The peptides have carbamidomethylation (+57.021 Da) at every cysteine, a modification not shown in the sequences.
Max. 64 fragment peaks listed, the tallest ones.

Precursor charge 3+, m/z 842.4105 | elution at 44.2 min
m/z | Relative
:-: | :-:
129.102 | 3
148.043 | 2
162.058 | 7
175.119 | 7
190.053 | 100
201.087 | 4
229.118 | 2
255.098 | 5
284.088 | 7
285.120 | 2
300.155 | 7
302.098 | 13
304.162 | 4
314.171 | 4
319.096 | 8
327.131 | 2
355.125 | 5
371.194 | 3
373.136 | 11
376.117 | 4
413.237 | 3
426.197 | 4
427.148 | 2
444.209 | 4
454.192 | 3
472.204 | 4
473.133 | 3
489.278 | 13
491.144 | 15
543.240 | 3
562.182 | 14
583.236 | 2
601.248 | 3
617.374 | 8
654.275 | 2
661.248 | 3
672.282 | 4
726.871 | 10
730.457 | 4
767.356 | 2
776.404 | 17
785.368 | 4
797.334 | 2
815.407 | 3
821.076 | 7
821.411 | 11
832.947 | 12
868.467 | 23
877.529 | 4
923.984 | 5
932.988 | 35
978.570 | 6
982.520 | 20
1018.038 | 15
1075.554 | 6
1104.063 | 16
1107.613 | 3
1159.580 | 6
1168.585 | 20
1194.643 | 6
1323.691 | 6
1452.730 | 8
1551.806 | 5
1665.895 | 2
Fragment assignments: 175.119 = y1, 304.162 = y2, 489.278 = y4, 617.374 = y5, 730.457 = y6, 877.529 = y7, 978.570 = y8, 1107.613 = y9, 1194.643 = y10, 1323.691 = y11, 1452.730 = y12, 726.871 = y12^2, 1551.806 = y13, 776.404 = y13^2, 832.947 = y14^2, 868.467 = y15^2, 932.988 = y16^2, 982.520 = y17^2, 1018.038 = y18^2, 1075.554 = y19^2, 1104.063 = y20^2, 1168.585 = y21^2, 190.053 = b1, 319.096 = b2, 376.117 = b3, 491.144 = b4, 562.182 = b5, 661.248 = b6, 923.984 = y16-H2O^2, 1159.580 = y21-H2O^2, 255.098 = b2-CH4SO, 427.148 = b4-CH4SO, 473.133 = b4-H2O, 797.334 = b8-CH4SO, 162.058 = a1, 821.076 = precursor-CH4SO^3, 201.087 = int EA, 229.118 = int VE, 284.088 = int EGD-H2O, 300.155 = int AVE, 302.098 = int EGD, 314.171 = int EAI, 371.194 = int AVEA, 373.136 = int EGDA, 413.237 = int VEAI, 821.411 = precursor-CH4SO^3+i
Possible identities:
1) (+42.01)-M(+15.99)EGDAVEAIVEESETFIKGKER (prob. 0.99)
Elemental formula: C107H173N27O41S; Share of listed intensity explained: 90%; Bond coverage: 20 of 21; Protein match: Transcriptional repressor CTCF (CTCF, P49711); Residues: 1-22; Species: Homo sapiens; Precursor neutral mass: 2524.210 Da

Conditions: Taxon: Homo sapiens. Enzyme: trypsin. Peptide fragmentation: HCD.